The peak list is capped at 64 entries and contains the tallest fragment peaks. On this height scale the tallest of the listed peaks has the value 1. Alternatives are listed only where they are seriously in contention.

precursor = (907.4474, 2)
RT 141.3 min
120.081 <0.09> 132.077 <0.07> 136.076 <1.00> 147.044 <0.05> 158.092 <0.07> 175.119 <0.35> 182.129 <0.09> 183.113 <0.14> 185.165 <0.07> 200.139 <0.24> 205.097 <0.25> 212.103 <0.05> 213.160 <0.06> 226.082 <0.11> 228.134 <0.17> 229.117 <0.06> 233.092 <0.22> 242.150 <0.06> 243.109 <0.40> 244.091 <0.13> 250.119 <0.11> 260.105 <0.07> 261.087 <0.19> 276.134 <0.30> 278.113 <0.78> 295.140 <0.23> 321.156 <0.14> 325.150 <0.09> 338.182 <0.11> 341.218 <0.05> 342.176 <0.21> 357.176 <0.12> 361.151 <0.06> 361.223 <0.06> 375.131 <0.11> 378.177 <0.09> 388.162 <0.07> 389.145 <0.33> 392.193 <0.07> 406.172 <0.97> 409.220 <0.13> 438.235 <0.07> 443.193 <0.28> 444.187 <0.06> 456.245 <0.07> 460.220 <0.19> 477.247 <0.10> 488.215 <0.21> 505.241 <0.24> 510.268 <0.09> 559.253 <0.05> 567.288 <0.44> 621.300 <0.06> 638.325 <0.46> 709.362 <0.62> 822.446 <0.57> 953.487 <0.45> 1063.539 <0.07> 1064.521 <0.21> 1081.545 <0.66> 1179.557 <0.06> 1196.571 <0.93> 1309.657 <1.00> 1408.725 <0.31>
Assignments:
m/z 175.12: y1 +R
m/z 338.18: y2 +Y
m/z 409.22: y3 +A
m/z 510.27: y4 +T
m/z 567.29: y5 +G
m/z 638.33: y6 +A
m/z 709.36: y7 +A
m/z 822.45: y8 +L
m/z 953.49: y9 +M
m/z 477.25: y9^2+
m/z 1081.55: y10 +Q
m/z 1196.57: y11 +D
m/z 1309.66: y12 +I
m/z 1408.73: y13 +V
m/z 278.11: b2 +YN
m/z 406.17: b3 +Q
m/z 505.24: b4 +V
m/z 158.09: y1-NH3
m/z 321.16: y2-NH3
m/z 392.19: y3-NH3
m/z 621.30: y6-NH3
m/z 1063.54: y10-H2O
m/z 1064.52: y10-NH3
m/z 260.11: b2-H2O
m/z 261.09: b2-NH3
m/z 388.16: b3-H2O
m/z 389.15: b3-NH3
m/z 488.22: b4-NH3
m/z 250.12: a2
m/z 378.18: a3
m/z 185.17: int. VI-CO
m/z 200.14: int. QV-CO
m/z 213.16: int. VI
m/z 228.13: int. QV
m/z 229.12: int. ID
m/z 243.11: int. NQ
m/z 244.09: int. DQ
m/z 341.22: int. QVI
m/z 342.18: int. NQV
m/z 357.18: int. IDQ
m/z 375.13: int. DQM
m/z 456.25: int. QVID
m/z 136.08: imm Y
Ranking: {"YNQVIDQMLAAGTAYR": "almost certain, 99%"}
Modified residues: none; Molecular formula: C79H124N22O25S; Mass error: -1.4 ppm; Share of listed intensity explained: 83%; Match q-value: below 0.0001; Source protein: Glutamate--tRNA ligase (gltX, B4EZQ7); Location: 83-98; Species: Proteus mirabilis; Precursor neutral mass: 1812.880 Da; Order taken from the database: Y1-N2

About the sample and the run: Species in the dataset: Candida albicans and Proteus mirabilis HI4320. Conditions of this sample: strain: HI4320; medium: KBM cell culture medium; treatment: none (unconditioned medium); time: 5 h. Proteolytic enzyme: trypsin. Measurements were performed with Q Exactive HF as the instrument.